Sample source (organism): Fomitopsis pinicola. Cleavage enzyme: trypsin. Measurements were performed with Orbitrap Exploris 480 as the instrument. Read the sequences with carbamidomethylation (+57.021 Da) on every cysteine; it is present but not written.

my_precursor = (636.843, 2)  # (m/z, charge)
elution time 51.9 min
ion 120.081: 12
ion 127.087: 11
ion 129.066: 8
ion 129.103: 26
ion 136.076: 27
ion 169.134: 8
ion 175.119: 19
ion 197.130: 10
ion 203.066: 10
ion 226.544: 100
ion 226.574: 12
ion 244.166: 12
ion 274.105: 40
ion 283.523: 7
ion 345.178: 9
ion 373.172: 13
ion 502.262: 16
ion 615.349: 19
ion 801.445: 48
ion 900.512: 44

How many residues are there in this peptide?
Residue count: 12.

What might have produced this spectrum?
SDAVVSVLPTER - 0.99

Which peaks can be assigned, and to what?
{"175.119": "y1", "203.066": "b2", "274.105": "b3", "345.178": "a4", "373.172": "b4", "502.262": "y4", "615.349": "y5", "801.445": "y7", "900.512": "y8"}